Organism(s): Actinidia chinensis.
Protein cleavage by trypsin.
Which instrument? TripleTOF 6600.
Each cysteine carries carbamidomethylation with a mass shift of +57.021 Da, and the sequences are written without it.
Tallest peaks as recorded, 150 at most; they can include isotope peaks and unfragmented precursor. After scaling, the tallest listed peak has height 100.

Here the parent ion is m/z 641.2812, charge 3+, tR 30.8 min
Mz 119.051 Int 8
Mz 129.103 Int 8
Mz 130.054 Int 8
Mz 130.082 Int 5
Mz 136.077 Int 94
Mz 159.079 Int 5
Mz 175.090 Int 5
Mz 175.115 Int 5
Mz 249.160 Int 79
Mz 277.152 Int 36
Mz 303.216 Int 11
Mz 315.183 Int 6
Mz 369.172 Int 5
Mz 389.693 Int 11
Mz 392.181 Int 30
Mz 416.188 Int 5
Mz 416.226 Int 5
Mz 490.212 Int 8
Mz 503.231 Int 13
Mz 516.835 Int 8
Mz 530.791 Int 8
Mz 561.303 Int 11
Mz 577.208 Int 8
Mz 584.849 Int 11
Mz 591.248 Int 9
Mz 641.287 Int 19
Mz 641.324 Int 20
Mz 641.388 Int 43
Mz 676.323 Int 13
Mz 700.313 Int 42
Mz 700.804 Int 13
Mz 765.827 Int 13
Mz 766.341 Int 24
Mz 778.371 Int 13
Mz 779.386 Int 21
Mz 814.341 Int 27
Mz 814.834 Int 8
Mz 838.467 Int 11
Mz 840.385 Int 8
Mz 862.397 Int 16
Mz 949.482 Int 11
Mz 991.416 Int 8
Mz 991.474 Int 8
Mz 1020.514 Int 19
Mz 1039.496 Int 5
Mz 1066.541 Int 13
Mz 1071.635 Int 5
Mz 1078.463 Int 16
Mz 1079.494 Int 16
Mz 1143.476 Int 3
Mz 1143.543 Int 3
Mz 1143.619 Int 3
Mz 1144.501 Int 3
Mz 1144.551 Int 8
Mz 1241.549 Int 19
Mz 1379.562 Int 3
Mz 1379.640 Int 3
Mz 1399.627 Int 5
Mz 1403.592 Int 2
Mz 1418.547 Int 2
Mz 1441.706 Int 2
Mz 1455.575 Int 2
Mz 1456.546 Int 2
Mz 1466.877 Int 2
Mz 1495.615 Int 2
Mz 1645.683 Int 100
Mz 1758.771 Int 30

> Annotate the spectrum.
303.216 y2+, 561.303 y4+, 676.323 y5+, 862.397 y6+, 1078.463 y8+, 1241.549 y9+, 1399.627 y11+, 700.313 y11++, 765.827 y12++, 1645.683 y13+, 1758.771 y14+, 277.152 b2+, 392.181 b3+, 814.341 y13-H2O++, 249.160 a2+, 159.079 int GT, 136.077 immonium Y

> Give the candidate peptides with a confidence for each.
YLDMGTYSEWDEEKR, very strong